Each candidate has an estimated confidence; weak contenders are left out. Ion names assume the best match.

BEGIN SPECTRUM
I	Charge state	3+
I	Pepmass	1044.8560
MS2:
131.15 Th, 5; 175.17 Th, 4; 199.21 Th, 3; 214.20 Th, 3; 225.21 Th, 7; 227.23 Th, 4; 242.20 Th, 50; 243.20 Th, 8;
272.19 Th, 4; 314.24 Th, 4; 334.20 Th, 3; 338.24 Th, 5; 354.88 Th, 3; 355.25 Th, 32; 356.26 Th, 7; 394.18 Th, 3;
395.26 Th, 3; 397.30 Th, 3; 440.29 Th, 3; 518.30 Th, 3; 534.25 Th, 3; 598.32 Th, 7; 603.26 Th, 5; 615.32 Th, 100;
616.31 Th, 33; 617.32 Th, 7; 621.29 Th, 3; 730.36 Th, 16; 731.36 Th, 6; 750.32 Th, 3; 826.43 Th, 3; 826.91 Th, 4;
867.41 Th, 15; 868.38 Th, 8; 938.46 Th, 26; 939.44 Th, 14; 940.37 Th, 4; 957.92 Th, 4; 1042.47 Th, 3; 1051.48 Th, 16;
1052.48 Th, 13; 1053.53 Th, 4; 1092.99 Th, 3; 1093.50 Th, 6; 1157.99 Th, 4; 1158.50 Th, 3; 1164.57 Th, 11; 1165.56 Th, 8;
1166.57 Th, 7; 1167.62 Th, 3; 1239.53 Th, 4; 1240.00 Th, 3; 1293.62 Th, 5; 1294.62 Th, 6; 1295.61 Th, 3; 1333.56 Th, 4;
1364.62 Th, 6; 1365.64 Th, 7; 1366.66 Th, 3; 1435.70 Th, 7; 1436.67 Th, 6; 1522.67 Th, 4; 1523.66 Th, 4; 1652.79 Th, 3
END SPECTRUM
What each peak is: y5 = 615.32, b2 = 242.20, y5 isotope = 616.31, b3 = 355.25, y8 = 938.46, y6 = 730.36, y9 = 1051.48, y7 = 867.41, y8 isotope = 939.44, y9 isotope = 1052.48, y10 = 1164.57, y7 isotope = 868.38, y10 isotope = 1165.56, b3 isotope = 356.26, y13 = 1435.70, b2-NH3 = 225.21, y5-NH3 = 598.32, y12 = 1364.62, y13 isotope = 1436.67, y6 isotope = 731.36, y11 = 1293.62, b3-NH3 = 338.24, y14 isotope = 1523.66, y14 = 1522.67, y1 = 175.17, y20++ = 1092.99, y4 = 518.30, y19++ = 1042.47, a4 = 440.29, a2 = 214.20
Putative peptide: LQLLSTYETGLFDESAAEIIAHDPNTQR, 0.99
Modifications: none
Formula: C137H214N36O48
Mass error: +1.6 ppm
Intensity explained: 76%
Bonds covered: 16 of 27
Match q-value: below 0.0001
Protein match: Hemolysin-type calcium-binding region (Tery_3467, Q10YW6)
Protein positions: 25-52

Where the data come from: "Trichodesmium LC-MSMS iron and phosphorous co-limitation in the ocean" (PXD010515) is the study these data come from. Taxonomy: Trichodesmium erythraeum IMS101. Conditions of this sample: strain: IMS101. Digestion protease: trypsin. Spectra from Orbitrap Fusion. MS2 resolution: low (0.5 m/z tolerance).